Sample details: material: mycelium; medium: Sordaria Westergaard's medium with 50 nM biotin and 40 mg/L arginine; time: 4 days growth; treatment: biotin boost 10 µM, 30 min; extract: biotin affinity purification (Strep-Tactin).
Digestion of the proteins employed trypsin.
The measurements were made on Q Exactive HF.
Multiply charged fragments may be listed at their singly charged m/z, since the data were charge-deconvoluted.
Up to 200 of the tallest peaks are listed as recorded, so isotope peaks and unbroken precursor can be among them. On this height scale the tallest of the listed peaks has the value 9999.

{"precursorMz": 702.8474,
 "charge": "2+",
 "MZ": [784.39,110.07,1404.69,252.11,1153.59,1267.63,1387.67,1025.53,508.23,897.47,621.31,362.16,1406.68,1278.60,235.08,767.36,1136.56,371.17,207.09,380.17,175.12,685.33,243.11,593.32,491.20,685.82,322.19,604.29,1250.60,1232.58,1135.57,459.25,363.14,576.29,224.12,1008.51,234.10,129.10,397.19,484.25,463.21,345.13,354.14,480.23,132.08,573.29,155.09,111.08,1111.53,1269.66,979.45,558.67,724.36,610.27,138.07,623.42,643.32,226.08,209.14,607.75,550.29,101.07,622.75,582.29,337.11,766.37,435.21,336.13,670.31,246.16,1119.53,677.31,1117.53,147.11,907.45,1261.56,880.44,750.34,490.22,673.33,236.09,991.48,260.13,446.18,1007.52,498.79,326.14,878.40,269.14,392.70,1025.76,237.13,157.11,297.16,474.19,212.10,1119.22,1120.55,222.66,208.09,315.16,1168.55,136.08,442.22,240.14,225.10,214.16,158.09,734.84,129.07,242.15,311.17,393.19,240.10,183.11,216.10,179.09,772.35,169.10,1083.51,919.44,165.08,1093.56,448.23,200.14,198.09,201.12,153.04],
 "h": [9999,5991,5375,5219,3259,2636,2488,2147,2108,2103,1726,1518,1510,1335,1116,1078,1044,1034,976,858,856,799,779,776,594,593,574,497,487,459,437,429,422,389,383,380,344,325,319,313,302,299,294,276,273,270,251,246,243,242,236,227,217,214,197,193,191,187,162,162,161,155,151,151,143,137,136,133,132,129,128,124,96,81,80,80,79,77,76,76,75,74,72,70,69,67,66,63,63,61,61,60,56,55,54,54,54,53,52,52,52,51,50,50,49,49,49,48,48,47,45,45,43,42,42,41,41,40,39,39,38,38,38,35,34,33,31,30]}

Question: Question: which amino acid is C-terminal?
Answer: Arginine, symbol R.

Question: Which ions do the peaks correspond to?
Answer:
175.12  y(1)
322.19  y(2)
459.25  y(3)
573.29  y(4)
784.39  y(6)
392.70  y(6)²⁺
897.47  y(7)
1025.53  y(8)
1153.59  y(9)
1267.63  y(10)
252.11  b(2)
380.17  b(3)
508.23  b(4)
621.31  b(5)
1083.51  b(9)
157.11  y(1)-H2O
158.09  y(1)-NH3
670.31  y(5)-NH3
767.36  y(6)-NH3
880.44  y(7)-NH3
1008.51  y(8)-NH3
1136.56  y(9)-NH3
1250.60  y(10)-NH3
234.10  b(2)-H2O
235.08  b(2)-NH3
362.16  b(3)-H2O
363.14  b(3)-NH3
490.22  b(4)-H2O
491.20  b(4)-NH3
604.29  b(5)-NH3
224.12  a(2)
480.23  a(4)
593.32  a(5)
1404.69  parent
212.10  int. PN
214.16  int. QI-CO
242.15  int. QI
243.11  int. NQ
371.17  int. NQQ
463.21  int. PNNH
484.25  int. NQQI
610.27  int. PNNHF
101.07  immonium Q
110.07  immonium H
111.08  immonium H M+1
236.09  b(2)-NH3 M+1

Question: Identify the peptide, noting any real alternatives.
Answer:
#1 HNQQIPNNHFR	high

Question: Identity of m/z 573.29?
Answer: The peak at m/z 573.29 is assigned to y(4), which represents the last 4 residues (NHFR), charge 1+.